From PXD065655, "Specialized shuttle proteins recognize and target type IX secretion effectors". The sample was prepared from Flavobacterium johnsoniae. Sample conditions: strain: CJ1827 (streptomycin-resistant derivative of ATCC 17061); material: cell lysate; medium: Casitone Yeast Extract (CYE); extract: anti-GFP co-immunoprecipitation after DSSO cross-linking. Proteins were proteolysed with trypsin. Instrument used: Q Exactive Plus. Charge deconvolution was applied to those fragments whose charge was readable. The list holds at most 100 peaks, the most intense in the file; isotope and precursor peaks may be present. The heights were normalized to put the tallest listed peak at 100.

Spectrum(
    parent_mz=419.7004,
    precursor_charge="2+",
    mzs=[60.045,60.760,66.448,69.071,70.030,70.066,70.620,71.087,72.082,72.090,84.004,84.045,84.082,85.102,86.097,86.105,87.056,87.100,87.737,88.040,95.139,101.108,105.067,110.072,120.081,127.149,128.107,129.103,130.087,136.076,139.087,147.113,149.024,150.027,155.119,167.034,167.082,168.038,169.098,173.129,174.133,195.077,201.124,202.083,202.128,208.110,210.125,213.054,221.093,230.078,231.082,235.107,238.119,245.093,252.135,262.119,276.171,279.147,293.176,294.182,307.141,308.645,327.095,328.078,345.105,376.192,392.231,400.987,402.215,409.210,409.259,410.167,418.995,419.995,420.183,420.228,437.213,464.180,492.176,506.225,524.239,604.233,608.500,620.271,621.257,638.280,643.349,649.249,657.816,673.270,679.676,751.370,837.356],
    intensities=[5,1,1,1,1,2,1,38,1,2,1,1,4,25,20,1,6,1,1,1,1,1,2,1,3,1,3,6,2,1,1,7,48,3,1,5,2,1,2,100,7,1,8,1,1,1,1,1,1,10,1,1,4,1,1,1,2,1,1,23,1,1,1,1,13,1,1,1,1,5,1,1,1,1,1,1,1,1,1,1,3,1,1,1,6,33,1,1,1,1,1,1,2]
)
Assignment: SINDDFK
Confidence: more likely than not
Competing matches: ISNDDFK (less likely)
The fragments do not clearly separate these candidates.
Measured neutral mass: 837.386 Da
Labelled peaks for the leading candidate:
147.113  y1+
294.182  y2+
409.210  y3+
524.239  y4+
638.280  y5+
751.370  y6+
201.124  b2+
129.103  y1-H2O+
130.087  y1-NH3+
276.171  y2-H2O+
506.225  y4-H2O+
620.271  y5-H2O+
621.257  y5-NH3+
60.045  a1+
173.129  a2+
202.083  int ND-CO
230.078  int ND
345.105  int NDD
492.176  int NDDF
84.082  immonium K-NH3
86.097  immonium L/I
87.056  immonium N
88.040  immonium D
101.108  immonium K
120.081  immonium F
87.100  immonium L/I 13C
174.133  a2+ 13C
202.128  b2+ 13C
231.082  int ND 13C